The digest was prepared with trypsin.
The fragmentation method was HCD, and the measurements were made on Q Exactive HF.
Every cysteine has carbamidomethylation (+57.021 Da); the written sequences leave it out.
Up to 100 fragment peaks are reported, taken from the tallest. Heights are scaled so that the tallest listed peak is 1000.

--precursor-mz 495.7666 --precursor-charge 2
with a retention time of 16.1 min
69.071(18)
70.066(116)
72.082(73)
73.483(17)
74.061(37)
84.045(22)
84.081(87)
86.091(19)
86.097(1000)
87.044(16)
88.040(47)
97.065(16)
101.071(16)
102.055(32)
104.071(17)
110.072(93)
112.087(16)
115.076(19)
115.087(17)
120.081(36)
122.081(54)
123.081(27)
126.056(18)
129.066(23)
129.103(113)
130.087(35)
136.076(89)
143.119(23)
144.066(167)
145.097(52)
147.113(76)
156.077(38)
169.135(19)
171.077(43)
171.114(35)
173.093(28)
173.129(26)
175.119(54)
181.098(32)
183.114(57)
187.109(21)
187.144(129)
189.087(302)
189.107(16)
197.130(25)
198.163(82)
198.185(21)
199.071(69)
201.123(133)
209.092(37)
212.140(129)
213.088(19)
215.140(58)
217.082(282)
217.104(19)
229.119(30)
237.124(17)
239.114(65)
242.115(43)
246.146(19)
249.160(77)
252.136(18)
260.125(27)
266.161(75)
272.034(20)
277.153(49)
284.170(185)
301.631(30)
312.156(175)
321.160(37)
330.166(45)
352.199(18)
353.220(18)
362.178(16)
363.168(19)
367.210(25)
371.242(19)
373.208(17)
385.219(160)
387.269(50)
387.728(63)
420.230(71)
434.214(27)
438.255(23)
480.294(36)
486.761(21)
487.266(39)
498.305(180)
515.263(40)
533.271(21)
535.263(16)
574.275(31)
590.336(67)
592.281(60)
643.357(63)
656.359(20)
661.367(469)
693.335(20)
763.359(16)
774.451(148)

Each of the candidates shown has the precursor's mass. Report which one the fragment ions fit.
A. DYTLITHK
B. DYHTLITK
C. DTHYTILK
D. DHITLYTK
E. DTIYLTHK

Candidate E. Number of matched b and y ions: 5 for A, 2 for B, 5 for C, 2 for D and 10 for E.

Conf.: 99%
Assigned peaks: y1 147.113, y2 284.170, y3 385.219, y4 498.305, y5 661.367, y6 774.451, y6^2 387.728, y7^2 438.255, b2 217.082, b3 330.166, y1-H2O 129.103, y1-NH3 130.087, y2-H2O 266.161, y3-H2O 367.210, y4-H2O 480.294, y5-H2O 643.357, b2-H2O 199.071, b3-H2O 312.156, a1 88.040, a2 189.087, precursor-H2O^2 486.761, int. TI-CO 187.144, int. TI-H2O 197.130, int. TI 215.140, int. TH 239.114, int. IY-CO 249.160, int. IY 277.153, int. LTH 352.199, int. YLTH 515.263, imm. T 74.061, imm. K-NH3 84.081, imm. L/I 86.097, imm. H 110.072, imm. Y 136.076